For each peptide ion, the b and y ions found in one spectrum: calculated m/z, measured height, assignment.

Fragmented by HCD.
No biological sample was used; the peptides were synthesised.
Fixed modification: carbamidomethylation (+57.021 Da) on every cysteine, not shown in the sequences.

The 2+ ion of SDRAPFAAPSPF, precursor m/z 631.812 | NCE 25
166.086 10 y1
263.139 999 y2
350.171 50 y3
359.167 10 b3
408.704 40 b8++
430.204 30 b4
447.224 320 y4
457.230 50 b9++
500.746 40 b10++
518.261 100 y5
549.272 30 b11++
589.298 10 y6
674.326 40 b6
745.363 150 b7
816.400 659 b8
833.419 10 y8
913.453 20 b9
1000.485 440 b10

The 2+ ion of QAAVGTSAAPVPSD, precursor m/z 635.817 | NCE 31
200.103 30 b2
221.077 70 y2
271.140 40 b3
318.130 999 y3
370.208 20 b4
514.251 40 y5
528.278 20 b6
585.288 20 y6
615.310 10 b7
686.347 40 b8
757.384 100 b9
854.437 20 b10
953.505 50 b11

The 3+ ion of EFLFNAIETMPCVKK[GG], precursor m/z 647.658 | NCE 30
261.156 100 y1
277.118 110 b2
373.205 360 y5++
389.251 130 y2
390.202 30 b3
438.725 30 y6++
488.319 50 y3
610.312 30 y9++
645.831 20 y10++
648.350 310 y4
651.314 20 b5
702.852 20 y11++
722.351 110 b6
745.403 999 y5
776.387 20 y12++
835.435 40 b7
876.443 80 y6
977.491 120 y7
1065.525 20 b9
1106.533 130 y8
1219.617 20 y9

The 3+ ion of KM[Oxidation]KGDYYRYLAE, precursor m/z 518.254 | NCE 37
148.060 999 y1
219.098 280 y2
276.138 100 b2
288.644 50 b5++
332.182 20 y3
404.233 10 b3
489.240 60 y7++
529.758 230 b8++
576.281 40 b5
611.290 130 b9++
651.346 80 y5
667.832 100 b10++
703.350 30 b11++
814.409 70 y6
977.473 50 y7
1149.521 20 y9

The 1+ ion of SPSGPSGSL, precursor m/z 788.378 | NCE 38
132.102 90 y1
185.092 999 b2
219.134 150 y2
272.124 170 b3
276.155 80 y3
329.146 729 b4
363.187 130 y4
426.198 150 b5
460.240 879 y5
513.230 50 b6
517.262 420 y6
570.252 120 b7
604.294 70 y7
657.284 50 b8
701.346 250 y8

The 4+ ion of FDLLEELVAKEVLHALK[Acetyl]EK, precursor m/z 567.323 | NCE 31
147.113 110 y1
263.103 539 b2
276.155 40 y2
376.187 150 b3
384.224 210 y6++
440.766 20 y7++
446.261 100 y3
469.617 20 y12+++
490.300 20 y8++
507.312 40 y13+++
550.326 100 y14+++
554.822 80 y9++
559.345 110 y4
593.340 420 y15+++
618.869 160 y10++
630.382 320 y5
631.035 659 y16+++
654.388 470 y11++
668.729 460 y17+++
703.922 539 y12++
707.072 300 y18+++
707.393 250 b18+++
760.464 410 y13++
767.441 230 y6
824.985 629 y14++
880.525 340 y7
889.507 999 y15++
946.049 350 y16++
979.594 110 y8
1108.636 140 y9
1236.731 40 y10
1307.768 40 y11

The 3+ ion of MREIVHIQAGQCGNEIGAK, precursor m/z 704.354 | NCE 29
147.113 120 y1
218.150 70 y2
275.171 290 y3
383.705 999 b6++
388.255 160 y4
440.247 400 b7++
504.276 799 b8++
517.298 20 y5
530.276 50 b4
539.795 370 b9++
568.306 150 b10++
616.788 90 y12++
629.344 380 b5
631.341 20 y6
632.335 200 b11++
673.330 130 y13++
688.362 160 y7
712.350 70 b12++
740.861 70 b13++
741.860 150 y14++
766.403 549 b6
791.394 20 y15++
797.883 120 b14++
848.393 320 y8
862.404 400 b15++
879.487 250 b7
912.457 20 y17++
918.946 90 b16++
947.457 70 b17++
976.452 100 y9
982.975 60 b18++
1007.545 30 b8
1033.473 450 y10
1078.583 30 b9
1104.510 509 y11
1135.604 20 b10
1232.569 240 y12
1345.653 60 y13

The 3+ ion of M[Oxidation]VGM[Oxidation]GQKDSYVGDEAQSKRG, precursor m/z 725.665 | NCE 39
232.140 90 y2
247.111 190 b2
304.133 110 b3
323.685 20 y6++
360.235 90 y3
388.206 20 y7++
440.189 20 b8++
445.720 30 y8++
447.267 230 y4
451.168 20 b4
474.231 40 y9++
483.705 20 b9++
523.765 40 y10++
575.326 220 y5
646.363 390 y6
770.374 50 y14++
775.406 380 y7
862.914 20 y16++
890.433 210 y8
947.454 999 y9
964.942 30 y18++
966.402 50 b9
1046.522 320 y10
1129.465 40 b10
1209.586 90 y11
1296.618 110 y12
1411.645 90 y13
1539.740 20 y14

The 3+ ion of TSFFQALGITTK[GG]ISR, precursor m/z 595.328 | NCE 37
175.119 110 y1
189.087 180 b2
262.151 180 y2
309.190 20 y4++
336.155 70 b3
359.714 40 y5++
375.235 230 y3
410.238 40 y6++
551.833 20 y9++
611.282 30 b5
617.373 250 y4
682.320 60 b6
718.421 390 y5
819.468 999 y6
932.552 160 y7
989.574 889 y8
1102.658 320 y9
1173.695 280 y10
1301.754 60 y11